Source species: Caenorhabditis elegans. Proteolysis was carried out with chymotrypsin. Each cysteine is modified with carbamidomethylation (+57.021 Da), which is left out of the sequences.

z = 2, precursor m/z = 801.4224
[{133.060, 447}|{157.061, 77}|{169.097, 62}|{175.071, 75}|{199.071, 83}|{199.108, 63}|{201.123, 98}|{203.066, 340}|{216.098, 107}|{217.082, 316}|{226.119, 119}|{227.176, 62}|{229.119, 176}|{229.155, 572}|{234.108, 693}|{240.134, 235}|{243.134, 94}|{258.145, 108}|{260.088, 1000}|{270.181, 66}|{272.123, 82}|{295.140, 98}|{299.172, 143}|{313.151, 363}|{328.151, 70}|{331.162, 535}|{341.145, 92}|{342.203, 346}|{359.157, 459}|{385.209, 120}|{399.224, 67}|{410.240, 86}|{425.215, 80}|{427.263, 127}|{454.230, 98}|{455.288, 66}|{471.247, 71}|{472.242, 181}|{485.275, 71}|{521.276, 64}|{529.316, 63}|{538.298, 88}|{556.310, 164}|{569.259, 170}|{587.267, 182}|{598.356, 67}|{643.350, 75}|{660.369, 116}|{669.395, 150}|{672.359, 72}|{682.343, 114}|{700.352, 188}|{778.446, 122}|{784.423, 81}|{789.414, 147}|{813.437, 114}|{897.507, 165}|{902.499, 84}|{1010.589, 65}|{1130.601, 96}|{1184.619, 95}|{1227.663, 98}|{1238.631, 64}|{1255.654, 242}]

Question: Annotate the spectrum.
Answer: y1 +N 133.060, y2 +T 234.108, y6 660.369, y7 +E 789.414, y8 +I 902.499, y10 +DL 1130.601, b2 +SD 203.066, b3 +G 260.088, b4 +V 359.157, b5 +L 472.242, b6 +D 587.267, b7 +L 700.352, b8 +I 813.437, b11 +EKN 1184.619, b12 +A 1255.654, y2-H2O 216.098, y2-NH3 217.082, b4-H2O 341.145, b5-H2O 454.230, b6-H2O 569.259, b7-H2O 682.343, b12-NH3 1238.631, a2 175.071, a4 331.162, a7 672.359, a12 1227.663, LD-CO internal 201.123, LI internal 227.176, LD internal 229.119, EK-H2O internal 240.134, IE internal 243.134, EK internal 258.145, GVL internal 270.181, DGV internal 272.123, NAI internal 299.172, LDL internal 342.203, DGVL internal 385.209, LDLI internal 455.288, DLIE internal 471.247, IEKN internal 485.275

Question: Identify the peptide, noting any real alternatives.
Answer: SDGVLDLIEKNAITN (confident, 99%)

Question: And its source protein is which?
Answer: Acetyl-CoA hydrolase (acer-1, Q18599), residues 275 to 289.